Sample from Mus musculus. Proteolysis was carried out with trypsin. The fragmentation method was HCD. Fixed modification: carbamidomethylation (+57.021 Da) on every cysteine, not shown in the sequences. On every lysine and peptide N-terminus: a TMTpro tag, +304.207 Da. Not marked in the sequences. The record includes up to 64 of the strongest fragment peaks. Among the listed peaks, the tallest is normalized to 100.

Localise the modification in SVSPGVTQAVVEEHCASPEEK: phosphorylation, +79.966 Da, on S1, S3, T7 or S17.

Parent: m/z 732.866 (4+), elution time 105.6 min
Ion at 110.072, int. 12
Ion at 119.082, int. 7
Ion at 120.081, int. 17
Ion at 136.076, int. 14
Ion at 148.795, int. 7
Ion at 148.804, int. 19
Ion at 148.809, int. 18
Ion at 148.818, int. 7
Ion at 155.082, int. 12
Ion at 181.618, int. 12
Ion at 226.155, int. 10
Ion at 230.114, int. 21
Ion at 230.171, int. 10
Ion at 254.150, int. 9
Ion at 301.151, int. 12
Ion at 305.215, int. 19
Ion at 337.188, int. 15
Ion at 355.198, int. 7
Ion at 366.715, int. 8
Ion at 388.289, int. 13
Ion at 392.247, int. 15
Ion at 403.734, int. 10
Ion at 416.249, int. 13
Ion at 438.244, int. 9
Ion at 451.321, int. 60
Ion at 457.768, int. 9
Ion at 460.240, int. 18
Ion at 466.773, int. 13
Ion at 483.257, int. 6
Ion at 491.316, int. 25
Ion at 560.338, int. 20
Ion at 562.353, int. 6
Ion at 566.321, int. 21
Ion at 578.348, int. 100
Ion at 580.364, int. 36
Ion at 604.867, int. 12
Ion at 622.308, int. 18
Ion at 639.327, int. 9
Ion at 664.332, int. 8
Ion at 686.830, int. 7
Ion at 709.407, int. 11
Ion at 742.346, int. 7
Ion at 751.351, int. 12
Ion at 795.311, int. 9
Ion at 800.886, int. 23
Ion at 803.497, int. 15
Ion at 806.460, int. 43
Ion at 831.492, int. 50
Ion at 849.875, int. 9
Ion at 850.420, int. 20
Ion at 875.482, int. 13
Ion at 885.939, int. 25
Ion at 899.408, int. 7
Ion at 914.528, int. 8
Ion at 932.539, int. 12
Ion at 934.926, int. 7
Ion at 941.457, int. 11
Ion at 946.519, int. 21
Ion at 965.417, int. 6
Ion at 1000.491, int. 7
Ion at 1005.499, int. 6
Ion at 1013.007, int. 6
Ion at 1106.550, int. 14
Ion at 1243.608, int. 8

The answer is S17, corresponding to SVSPGVTQAVVEEHCAS(+79.97)PEEK. On the basis of y(11)++ at 849.875, y(12)++ at 899.408 and b(7)+ at 932.539, the site that fits is S17, not T7. Ion(s) b(3)+ at 578.348, b(6)+ at 831.492 and b(7)+ at 932.539: match for S17, no match for S3. The ion evidence from b(2)+ at 491.316, b(3)+ at 578.348 and b(6)+ at 831.492 matches a modified S17 and not a modification on S1.

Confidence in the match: 99%
Fragment annotation: 451.321 [y(1)+], 580.364 [y(2)+], 709.407 [y(3)+], 806.460 [y(4)+], 403.734 [y(4)++], 849.875 [y(11)++], 899.408 [y(12)++], 934.926 [y(13)++], 392.247 [b(1)+], 491.316 [b(2)+], 578.348 [b(3)+], 831.492 [b(6)+], 932.539 [b(7)+], 562.353 [y(2)-H2O+], 875.482 [y(5)-H3PO4+], 438.244 [y(5)-H3PO4++], 946.519 [y(6)-H3PO4+], 1106.550 [y(7)-H3PO4+], 1243.608 [y(8)-H3PO4+], 622.308 [y(8)-H3PO4++], 686.830 [y(9)-H3PO4++], 751.351 [y(10)-H3PO4++], 800.886 [y(11)-H3PO4++], 850.420 [y(12)-H3PO4++], 885.939 [y(13)-H3PO4++], 1000.491 [y(15)-H3PO4++], 560.338 [b(3)-H2O+], 914.528 [b(7)-H2O+], 1013.007 [b(17)-H3PO4++], 803.497 [a(6)+], 155.082 [int. PG], 230.114 [int. TQ], 254.150 [int. PGV], 301.151 [int. TQA], 355.198 [int. PGVT], 483.257 [int. PGVTQ], 110.072 [immonium H], 305.215 [cleaved tag]